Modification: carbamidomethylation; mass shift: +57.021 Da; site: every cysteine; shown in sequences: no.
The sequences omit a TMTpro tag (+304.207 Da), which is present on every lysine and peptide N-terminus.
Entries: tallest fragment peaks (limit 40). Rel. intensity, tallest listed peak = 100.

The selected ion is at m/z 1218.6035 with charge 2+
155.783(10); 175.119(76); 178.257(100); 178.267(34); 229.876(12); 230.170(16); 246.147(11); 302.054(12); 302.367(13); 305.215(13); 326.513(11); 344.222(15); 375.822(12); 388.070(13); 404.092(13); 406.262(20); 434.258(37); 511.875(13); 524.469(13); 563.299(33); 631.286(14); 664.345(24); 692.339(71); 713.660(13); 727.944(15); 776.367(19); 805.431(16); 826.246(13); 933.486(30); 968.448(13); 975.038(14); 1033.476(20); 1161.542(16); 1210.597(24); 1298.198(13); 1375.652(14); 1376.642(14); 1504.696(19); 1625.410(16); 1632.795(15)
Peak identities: 175.119 [y1]; 305.215 [intact tag]; 406.262 [a1]; 434.258 [b1]; 563.299 [b2]; 631.286 [y5-NH3]; 664.345 [a3]; 692.339 [b3]; 776.367 [y6]; 805.431 [b4]; 933.486 [b5]; 1033.476 [y8]; 1161.542 [y9]; 1375.652 [y11]
Match: EEELQQTLQQEQNMLDR
ID confidence: 0.99
Modifications: only the fixed ones | Monoisotopic mass: 2435.1923 Da | Precursor mass error: +0.1 ppm | Intensity explained: 46% | Bonds covered: 10 of 16 | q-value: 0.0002

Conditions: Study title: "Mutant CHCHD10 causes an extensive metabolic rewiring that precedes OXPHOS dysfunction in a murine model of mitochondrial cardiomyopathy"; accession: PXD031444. Sample source (organism): Mus musculus. Sample conditions: material: heart. Digestion enzyme: trypsin. Note that the data were acquired on Orbitrap Fusion Lumos with HCD fragmentation.